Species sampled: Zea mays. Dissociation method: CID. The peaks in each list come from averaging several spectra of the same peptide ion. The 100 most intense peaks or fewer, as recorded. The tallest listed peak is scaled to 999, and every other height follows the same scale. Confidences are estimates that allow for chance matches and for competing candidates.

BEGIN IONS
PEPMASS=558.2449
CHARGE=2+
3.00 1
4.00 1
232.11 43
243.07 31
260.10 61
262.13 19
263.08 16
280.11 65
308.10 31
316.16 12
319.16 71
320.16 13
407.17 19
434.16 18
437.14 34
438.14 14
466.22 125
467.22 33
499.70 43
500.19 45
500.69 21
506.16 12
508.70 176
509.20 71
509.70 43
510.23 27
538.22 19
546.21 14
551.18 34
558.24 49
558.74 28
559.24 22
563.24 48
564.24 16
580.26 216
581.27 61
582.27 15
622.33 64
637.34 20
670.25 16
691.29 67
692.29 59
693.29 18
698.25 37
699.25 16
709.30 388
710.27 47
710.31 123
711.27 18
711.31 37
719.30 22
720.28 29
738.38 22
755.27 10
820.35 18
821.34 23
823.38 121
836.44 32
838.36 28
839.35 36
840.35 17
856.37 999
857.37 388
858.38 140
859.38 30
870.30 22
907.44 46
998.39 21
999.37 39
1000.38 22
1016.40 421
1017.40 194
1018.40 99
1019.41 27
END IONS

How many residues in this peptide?
The peptide has 9 residues.

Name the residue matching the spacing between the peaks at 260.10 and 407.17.
Delta = 147.07; match: phenylalanine (F) (residue mass 147.07).

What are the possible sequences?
{"VC[Carbamidomethyl]FENFGDK": "almost certain, 99%"}

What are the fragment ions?
232.11 (a2+); 260.10 (b2+); 262.13 (y2+); 280.11 (C[Carbamidomethyl]F-CO internal); 308.10 (C[Carbamidomethyl]F internal); 319.16 (y3+); 320.16 (y3+ isotope); 407.17 (b3+); 434.16 (NFGD internal); 437.14 (C[Carbamidomethyl]FE internal); 438.14 (C[Carbamidomethyl]FE internal isotope); 466.22 (y4+); 467.22 (y4+ isotope); 499.70 (y8-H2O++); 500.19 (y8-NH3++); 500.69 (y8-NH3++ isotope); 508.70 (y8++); 509.20 (y8++ isotope); 509.70 (y8++ 2nd isotope); 538.22 (FENF internal); 551.18 (C[Carbamidomethyl]FEN internal); 558.24 (prec++); 558.74 (prec++ isotope); 559.24 (prec++ 2nd isotope); 563.24 (y5-NH3+); 564.24 (y5-NH3+ isotope); 580.26 (y5+); 581.27 (y5+ isotope); 582.27 (y5+ 2nd isotope); 691.29 (y6-H2O+); 692.29 (y6-NH3+); 693.29 (y6-NH3+ isotope); 709.30 (y6+); 710.31 (y6+ isotope); 711.31 (y6+ 2nd isotope); 838.36 (y7-H2O+); 839.35 (y7-NH3+); 840.35 (y7-NH3+ isotope); 856.37 (y7+); 857.37 (y7+ isotope); 858.38 (y7+ 2nd isotope); 859.38 (y7+ 3rd isotope); 998.39 (y8-H2O+); 999.37 (y8-NH3+); 1000.38 (y8-NH3+ isotope); 1016.40 (y8+); 1017.40 (y8+ isotope); 1018.40 (y8+ 2nd isotope); 1019.41 (y8+ 3rd isotope)

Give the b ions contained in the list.
b2 and b3.